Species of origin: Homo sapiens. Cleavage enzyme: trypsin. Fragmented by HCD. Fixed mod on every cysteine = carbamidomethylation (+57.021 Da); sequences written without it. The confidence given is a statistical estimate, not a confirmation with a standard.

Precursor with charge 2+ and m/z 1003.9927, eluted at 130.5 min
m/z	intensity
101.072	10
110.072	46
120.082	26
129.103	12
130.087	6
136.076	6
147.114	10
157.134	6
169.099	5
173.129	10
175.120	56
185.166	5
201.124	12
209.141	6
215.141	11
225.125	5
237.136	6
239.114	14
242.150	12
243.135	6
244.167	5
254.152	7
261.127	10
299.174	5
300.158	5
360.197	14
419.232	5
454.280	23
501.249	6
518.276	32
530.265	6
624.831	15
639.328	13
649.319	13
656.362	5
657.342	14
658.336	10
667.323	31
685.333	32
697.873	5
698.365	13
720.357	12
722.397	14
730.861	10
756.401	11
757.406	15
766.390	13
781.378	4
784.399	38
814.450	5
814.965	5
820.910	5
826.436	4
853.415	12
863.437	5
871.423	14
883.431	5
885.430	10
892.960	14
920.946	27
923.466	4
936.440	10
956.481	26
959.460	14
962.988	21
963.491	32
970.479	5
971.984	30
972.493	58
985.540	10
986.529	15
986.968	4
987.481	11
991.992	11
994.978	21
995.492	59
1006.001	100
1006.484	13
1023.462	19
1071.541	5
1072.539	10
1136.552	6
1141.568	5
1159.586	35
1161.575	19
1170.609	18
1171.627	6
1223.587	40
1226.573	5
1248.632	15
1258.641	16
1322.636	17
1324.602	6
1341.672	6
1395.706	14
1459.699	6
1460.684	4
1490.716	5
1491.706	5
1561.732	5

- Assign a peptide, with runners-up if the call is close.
  ELGFTHVSLSSEAMPM[Oxidation]VR [0.98]

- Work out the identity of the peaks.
  175.120 y1, 518.276 y4, 649.319 y5, 720.357 y6, 936.440 y8, 1023.462 y9, 1136.552 y10, 1223.587 y11, 1322.636 y12, 1459.699 y13, 243.135 b2, 300.158 b3, 685.333 b6, 784.399 b7, 871.423 b8, 1071.541 b10, 454.280 y4-CH4SO, 501.249 y4-NH3, 656.362 y6-CH4SO, 959.460 y9-CH4SO, 1159.586 y11-CH4SO, 1395.706 y13-CH4SO, 225.125 b2-H2O, 530.265 b5-H2O, 667.323 b6-H2O, 766.390 b7-H2O, 853.415 b8-H2O, 215.141 a2, 657.342 a6, 994.978 prec-H2O^2, 995.492 prec-NH3^2, 419.232 internal LGFT, 110.072 Imm-H, 120.082 Imm-F

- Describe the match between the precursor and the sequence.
  Error in ppm: +5.3 (calculated m/z 1003.9873).

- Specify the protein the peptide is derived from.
  5-oxoprolinase (OPLAH, O14841), residues 210 to 227.

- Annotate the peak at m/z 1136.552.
  m/z 1136.552 is y10: the last 10 residues (LSSEAMPMVR), charge 1+.

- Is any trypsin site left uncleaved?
  No missed cleavages.